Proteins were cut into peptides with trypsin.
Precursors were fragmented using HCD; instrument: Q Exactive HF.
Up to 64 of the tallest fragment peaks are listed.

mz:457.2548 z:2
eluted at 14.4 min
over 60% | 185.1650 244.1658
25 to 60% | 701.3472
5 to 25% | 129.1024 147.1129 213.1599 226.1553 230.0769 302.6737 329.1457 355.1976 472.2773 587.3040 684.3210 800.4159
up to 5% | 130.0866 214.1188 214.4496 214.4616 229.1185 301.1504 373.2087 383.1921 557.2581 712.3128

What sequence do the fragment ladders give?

Since the precursor at m/z 457.2548 has charge 2+, its neutral mass is 912.495 Da.

The y series goes from the C-terminus, and its starting value is water plus a proton (19.018):
y1 147.1129: +128.0951 = K
y2 244.1658: +97.0529 = P
y3 373.2087: +129.0429 = E
y4 472.2773: +99.0686 = V
y5 587.3040: +115.0267 = D
y6 701.3472: +114.0432 = N
y7 800.4159: +99.0687 = V
From the last y ion up to MH+: 113.09 = L/I

It matches LVNDVEPK, which is 912.492 Da by calculation. Telling L from I takes more than these masses.

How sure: 0.99
Annotation: 147.11 y1, 244.17 y2, 373.21 y3, 472.28 y4, 587.30 y5, 701.35 y6, 800.42 y7, 213.16 b2, 129.10 y1-H2O, 130.09 y1-NH3, 226.16 y2-H2O, 355.20 y3-H2O, 684.32 y6-NH3, 185.17 a2, 214.12 int(VN), 229.12 int(VE), 230.08 int(ND), 329.15 int(VND)